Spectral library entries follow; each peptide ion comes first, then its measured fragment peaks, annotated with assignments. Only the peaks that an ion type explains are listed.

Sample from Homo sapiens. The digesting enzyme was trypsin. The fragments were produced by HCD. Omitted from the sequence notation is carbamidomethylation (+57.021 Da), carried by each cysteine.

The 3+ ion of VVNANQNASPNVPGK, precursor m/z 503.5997
  129.102 11 (y1-H2O)
  130.087 5 (y1-NH3)
  147.113 9 (y1)
  155.082 1 (internal-PG)
  157.097 4 (internal-SP-CO)
  158.093 5 (internal-NA-CO)
  171.149 64 (a2)
  184.108 2 (internal-PN-CO)
  185.092 4 (internal-SP)
  186.088 8 (internal-NA)
  186.124 5 (y2-H2O)
  199.144 29 (b2)
  204.134 12 (y2)
  212.103 19 (internal-PN)
  214.118 3 (internal-VN)
  243.109 6 (internal-NQ)
  283.176 10 (y3-H2O)
  285.156 1 (internal-VNA)
  299.136 4 (internal-SPN)
  300.132 4 (internal-NAN)
  301.187 100 (y3)
  306.179 12 (y6++)
  311.171 15 (internal-PNV)
  313.186 9 (b3)
  314.147 2 (internal-ANQ)
  349.697 2 (y7++)
  357.151 1 (internal-NQN)
  384.225 7 (b4)
  398.204 9 (internal-SPNV)
  400.255 7 (y4)
  428.189 8 (internal-NANQ)
  481.244 2 (b5-NH3)
  497.272 1 (y5-NH3)
  498.268 7 (b5)
  514.300 6 (y5)
  609.298 6 (b6-NH3)
  611.352 59 (y6)
  626.328 9 (b6)
  681.364 1 (y7-NH3)
  698.383 28 (y7)
  723.344 6 (b7-NH3)
  740.368 9 (b7)
  769.422 6 (y8)
  794.374 2 (b8-NH3)
  811.403 4 (b8)
  883.458 5 (y9)
P(correct): 99%

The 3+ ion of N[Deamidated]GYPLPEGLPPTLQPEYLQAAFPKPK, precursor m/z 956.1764
  101.071 12 (immonium Q)
  120.081 20 (immonium F)
  129.102 8 (y1-H2O)
  136.075 41 (immonium Y)
  145.060 4 (a2)
  147.113 6 (y1)
  183.149 25 (internal-PL-CO)
  197.128 5 (internal-TL-H2O)
  199.107 7 (internal-PT)
  211.144 16 (internal-PL)
  215.138 4 (internal-TL)
  226.118 5 (internal-QP)
  226.154 14 (y2-H2O)
  227.103 13 (internal-PE)
  242.149 8 (internal-LQ)
  244.165 15 (y2)
  284.123 9 (internal-PEG)
  308.123 5 (a3)
  336.118 9 (b3)
  390.163 4 (internal-PEY)
  397.208 23 (internal-LPEG)
  405.175 6 (a4)
  409.246 5 (internal-LPPT)
  433.171 21 (b4)
  437.239 4 (internal-PLPE)
  469.313 15 (y4)
  494.260 8 (internal-PLPEG)
  518.262 18 (a5)
  537.301 20 (internal-PPTLQ)
  546.256 32 (b5)
  607.346 16 (internal-PLPEGL)
  616.386 6 (y5)
  687.415 4 (y6)
  694.882 16 (y12++)
  758.464 7 (y7)
  886.504 4 (y8)
  942.453 14 (b9)
  963.029 100 (y17++)
  999.589 5 (y9)
  1161.130 36 (y21++)
  1161.632 66 (y21++ isotope)
  1388.758 28 (y12)
P(correct): 99%